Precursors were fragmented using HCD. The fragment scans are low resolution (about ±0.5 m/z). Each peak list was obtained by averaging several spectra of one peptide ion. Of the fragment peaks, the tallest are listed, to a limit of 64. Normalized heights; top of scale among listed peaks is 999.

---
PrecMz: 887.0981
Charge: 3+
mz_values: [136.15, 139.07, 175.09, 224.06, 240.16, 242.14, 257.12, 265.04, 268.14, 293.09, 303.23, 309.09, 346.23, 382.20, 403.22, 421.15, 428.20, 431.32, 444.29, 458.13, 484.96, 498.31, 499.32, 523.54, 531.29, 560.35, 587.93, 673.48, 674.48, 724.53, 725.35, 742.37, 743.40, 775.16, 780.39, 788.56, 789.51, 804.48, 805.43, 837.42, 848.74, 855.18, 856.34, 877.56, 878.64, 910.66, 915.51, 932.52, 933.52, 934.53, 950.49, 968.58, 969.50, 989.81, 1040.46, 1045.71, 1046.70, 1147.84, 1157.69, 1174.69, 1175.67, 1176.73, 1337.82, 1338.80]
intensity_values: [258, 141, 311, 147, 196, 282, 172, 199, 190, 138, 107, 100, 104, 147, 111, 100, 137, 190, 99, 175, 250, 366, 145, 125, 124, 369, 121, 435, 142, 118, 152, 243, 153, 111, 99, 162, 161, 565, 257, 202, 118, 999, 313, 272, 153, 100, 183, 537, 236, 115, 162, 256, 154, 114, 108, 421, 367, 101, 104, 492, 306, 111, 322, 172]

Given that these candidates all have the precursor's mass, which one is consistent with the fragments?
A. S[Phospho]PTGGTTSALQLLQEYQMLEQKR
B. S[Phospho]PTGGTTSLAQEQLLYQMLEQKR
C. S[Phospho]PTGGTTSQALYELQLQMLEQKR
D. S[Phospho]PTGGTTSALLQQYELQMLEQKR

The answer is D. Ion matches (b and y): 14 for A, 15 for B, 16 for C and 18 for D.

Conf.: good
Ion assignments:
- 804.48: y6
- 932.52: y7
- 1174.69: y9
- 673.48: y5
- 1045.71: y8
- 560.35: y4
- 1337.82: y10
- 175.09: y1
- 1175.67: y9 isotope
- 136.15: Imm-Y
- 805.43: y6 isotope
- 968.58: b11-H3PO4
- 484.96: b11-H3PO4++
- 742.37: b9-H3PO4
- 933.52: y7 isotope
- 265.04: b2
- 268.14: b3-H3PO4
- 431.32: y3
- 915.51: y7-NH3
- 1338.80: y10 isotope
- 788.56: y12-H2O++
- 969.50: b11-H3PO4 isotope
- 382.20: b5-H3PO4
- 674.48: y5 isotope
- 523.54: y8++
- 587.93: y9++
- 724.53: y11-H2O++
- 989.81: y16++
- 1040.46: y17++
- 303.23: y2
- 1147.84: y20++
- 910.66: y14++